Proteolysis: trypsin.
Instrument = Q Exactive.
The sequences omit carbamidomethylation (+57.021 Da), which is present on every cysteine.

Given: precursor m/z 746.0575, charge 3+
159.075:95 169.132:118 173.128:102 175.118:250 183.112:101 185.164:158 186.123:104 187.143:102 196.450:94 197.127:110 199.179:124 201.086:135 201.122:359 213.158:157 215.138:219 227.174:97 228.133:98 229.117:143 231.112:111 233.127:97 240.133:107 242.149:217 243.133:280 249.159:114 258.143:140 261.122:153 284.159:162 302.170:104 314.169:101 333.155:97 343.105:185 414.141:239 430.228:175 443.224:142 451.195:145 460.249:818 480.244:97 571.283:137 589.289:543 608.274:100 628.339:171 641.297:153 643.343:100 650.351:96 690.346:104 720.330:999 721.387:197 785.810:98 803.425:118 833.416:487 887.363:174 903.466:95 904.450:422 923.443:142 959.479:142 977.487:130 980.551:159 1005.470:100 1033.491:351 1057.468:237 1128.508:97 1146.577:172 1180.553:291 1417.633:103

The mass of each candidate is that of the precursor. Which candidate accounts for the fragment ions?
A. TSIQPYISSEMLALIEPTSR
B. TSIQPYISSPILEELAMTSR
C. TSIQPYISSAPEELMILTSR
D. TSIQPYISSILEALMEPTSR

The answer is D.

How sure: 0.98
Peak identities:
- SI-CO internal, 173.128
- y1+, 175.118
- SI-H2O internal, 183.112
- IL-CO internal, 199.179
- EA internal, 201.086
- SI internal, 201.122
- LE-CO internal, 215.138
- IL internal, 227.174
- PY-CO internal, 233.127
- IQ internal, 242.149
- LE internal, 243.133
- PY internal, 261.122
- b3-H2O+, 284.159
- b3+, 302.170
- LEA internal, 314.169
- b4+, 430.228
- y4-NH3+, 443.224
- y4+, 460.249
- y5-H2O+, 571.283
- y5+, 589.289
- b6+, 690.346
- y6+, 720.330
- b7+, 803.425
- y7+, 833.416
- y8+, 904.450
- b9-H2O+, 959.479
- b9+, 977.487
- y9+, 1033.491
- y10+, 1146.577